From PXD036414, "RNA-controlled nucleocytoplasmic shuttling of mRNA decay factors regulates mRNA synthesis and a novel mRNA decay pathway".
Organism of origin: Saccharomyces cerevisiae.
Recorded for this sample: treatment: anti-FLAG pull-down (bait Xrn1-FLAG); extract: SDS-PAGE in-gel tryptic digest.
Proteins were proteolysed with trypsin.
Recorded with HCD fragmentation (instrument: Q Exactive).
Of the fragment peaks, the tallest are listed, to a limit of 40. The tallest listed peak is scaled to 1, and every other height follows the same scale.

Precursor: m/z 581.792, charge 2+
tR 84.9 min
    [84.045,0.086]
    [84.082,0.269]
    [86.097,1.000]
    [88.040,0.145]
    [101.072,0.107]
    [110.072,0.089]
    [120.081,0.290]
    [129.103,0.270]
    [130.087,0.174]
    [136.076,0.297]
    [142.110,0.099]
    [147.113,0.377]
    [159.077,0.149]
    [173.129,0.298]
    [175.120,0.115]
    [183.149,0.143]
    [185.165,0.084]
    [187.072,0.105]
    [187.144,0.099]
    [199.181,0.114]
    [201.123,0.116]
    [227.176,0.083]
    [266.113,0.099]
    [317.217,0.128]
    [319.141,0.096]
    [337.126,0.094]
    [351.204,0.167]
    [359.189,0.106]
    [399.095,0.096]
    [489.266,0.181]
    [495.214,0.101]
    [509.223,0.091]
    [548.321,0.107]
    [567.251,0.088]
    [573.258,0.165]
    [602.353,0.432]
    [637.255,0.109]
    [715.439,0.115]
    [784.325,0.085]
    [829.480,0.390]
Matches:
1. DAM(ox)NLLD(cam)GIK (confidence 75%)
Assigned peaks:
    [84.045,0.086] <unassigned>
    [84.082,0.269] <Imm-K-NH3>
    [86.097,1.000] <Imm-L/I>
    [88.040,0.145] <a1>
    [101.072,0.107] <unassigned>
    [110.072,0.089] <unassigned>
    [120.081,0.290] <unassigned>
    [129.103,0.270] <y1-H2O>
    [130.087,0.174] <y1-NH3>
    [136.076,0.297] <unassigned>
    [142.110,0.099] <unassigned>
    [147.113,0.377] <y1>
    [159.077,0.149] <a2>
    [173.129,0.298] <unassigned>
    [175.120,0.115] <unassigned>
    [183.149,0.143] <unassigned>
    [185.165,0.084] <unassigned>
    [187.072,0.105] <b2>
    [187.144,0.099] <unassigned>
    [199.181,0.114] <LL-CO internal>
    [201.123,0.116] <unassigned>
    [227.176,0.083] <LL internal>
    [266.113,0.099] <unassigned>
    [317.217,0.128] <y3>
    [319.141,0.096] <unassigned>
    [337.126,0.094] <unassigned>
    [351.204,0.167] <unassigned>
    [359.189,0.106] <unassigned>
    [399.095,0.096] <unassigned>
    [489.266,0.181] <y4>
    [495.214,0.101] <unassigned>
    [509.223,0.091] <unassigned>
    [548.321,0.107] <unassigned>
    [567.251,0.088] <unassigned>
    [573.258,0.165] <unassigned>
    [602.353,0.432] <y5>
    [637.255,0.109] <unassigned>
    [715.439,0.115] <y6>
    [784.325,0.085] <unassigned>
    [829.480,0.390] <y7>